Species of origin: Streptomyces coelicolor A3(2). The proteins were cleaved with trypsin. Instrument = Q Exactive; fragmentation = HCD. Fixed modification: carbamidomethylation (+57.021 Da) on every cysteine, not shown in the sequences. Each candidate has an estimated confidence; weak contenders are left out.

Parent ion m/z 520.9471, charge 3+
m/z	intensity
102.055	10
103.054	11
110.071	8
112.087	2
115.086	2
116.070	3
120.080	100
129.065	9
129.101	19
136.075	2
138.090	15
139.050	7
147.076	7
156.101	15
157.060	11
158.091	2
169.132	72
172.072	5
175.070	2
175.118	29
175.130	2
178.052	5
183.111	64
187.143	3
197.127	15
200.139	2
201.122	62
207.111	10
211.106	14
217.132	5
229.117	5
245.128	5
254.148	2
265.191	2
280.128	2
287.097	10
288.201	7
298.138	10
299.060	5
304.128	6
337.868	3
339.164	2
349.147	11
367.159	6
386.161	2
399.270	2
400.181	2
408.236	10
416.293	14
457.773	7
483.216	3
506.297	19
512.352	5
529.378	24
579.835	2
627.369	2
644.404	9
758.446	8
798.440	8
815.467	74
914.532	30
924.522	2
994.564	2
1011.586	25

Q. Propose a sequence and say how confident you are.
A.
* EVSSFPVGNDIKLR: near certain, 99%

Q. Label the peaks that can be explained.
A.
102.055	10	a(1)
103.054	11	?
110.071	8	?
112.087	2	immonium R-NH3
115.086	2	?
116.070	3	?
120.080	100	immonium F
129.065	9	?
129.101	19	?
136.075	2	?
138.090	15	?
139.050	7	?
147.076	7	int. SS-CO
156.101	15	?
157.060	11	int. SS-H2O
158.091	2	y(1)-NH3
169.132	72	int. PV-CO
172.072	5	?
175.070	2	int. SS
175.118	29	y(1)
175.130	2	?
178.052	5	?
183.111	64	?
187.143	3	?
197.127	15	int. PV
200.139	2	y(3)-NH3++
201.122	62	a(2)
207.111	10	?
211.106	14	b(2)-H2O
217.132	5	int. FP-CO
229.117	5	b(2)
245.128	5	int. FP
254.148	2	int. PVG
265.191	2	y(4)++
280.128	2	?
287.097	10	int. GND
288.201	7	y(2)
298.138	10	b(3)-H2O
299.060	5	?
304.128	6	?
337.868	3	?
339.164	2	?
349.147	11	?
367.159	6	?
386.161	2	int. VGND
399.270	2	y(3)-NH3
400.181	2	int. GNDI
408.236	10	y(7)++
416.293	14	y(3)
457.773	7	y(8)++
483.216	3	int. PVGND
506.297	19	y(9)++
512.352	5	y(4)-NH3
529.378	24	y(4)
579.835	2	y(10)++
627.369	2	?
644.404	9	y(5)
758.446	8	y(6)
798.440	8	y(7)-NH3
815.467	74	y(7)
914.532	30	y(8)
924.522	2	?
994.564	2	y(9)-NH3
1011.586	25	y(9)

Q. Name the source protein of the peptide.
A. DNA topoisomerase 1 (topA, Q9X909), residues 635 to 648.

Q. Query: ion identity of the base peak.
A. m/z 120.080 represents immonium F, namely the immonium ion of phenylalanine.

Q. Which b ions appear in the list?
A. b2.

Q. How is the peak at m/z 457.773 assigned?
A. The annotation at m/z 457.773 is y(8)++, which stands for the last 8 residues (VGNDIKLR), charge 2+.